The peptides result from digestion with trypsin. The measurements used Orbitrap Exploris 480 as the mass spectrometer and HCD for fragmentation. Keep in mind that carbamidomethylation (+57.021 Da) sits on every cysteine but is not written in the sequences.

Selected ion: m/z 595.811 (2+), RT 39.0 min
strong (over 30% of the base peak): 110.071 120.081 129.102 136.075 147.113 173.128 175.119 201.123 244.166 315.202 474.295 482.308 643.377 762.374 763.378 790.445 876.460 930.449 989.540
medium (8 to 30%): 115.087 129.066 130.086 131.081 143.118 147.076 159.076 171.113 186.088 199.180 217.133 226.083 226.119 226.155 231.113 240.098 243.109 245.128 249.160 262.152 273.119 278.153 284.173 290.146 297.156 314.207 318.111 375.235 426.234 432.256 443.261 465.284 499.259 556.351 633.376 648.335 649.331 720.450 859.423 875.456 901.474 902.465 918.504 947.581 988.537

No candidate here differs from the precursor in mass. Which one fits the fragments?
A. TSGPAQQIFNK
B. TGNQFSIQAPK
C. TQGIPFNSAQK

(B)

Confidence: confident
Interpreted peaks:
mz,ion
120.08,imm(F)
129.10,y(1)-H2O
130.09,y(1)-NH3
131.08,a(2)
147.11,y(1)
159.08,b(2)
226.16,y(2)-H2O
244.17,y(2)
273.12,b(3)
297.16,internal QAP
315.20,y(3)
426.23,y(4)-NH3
443.26,y(4)
643.38,y(6)
790.45,y(7)
901.47,y(8)-NH3
918.50,y(8)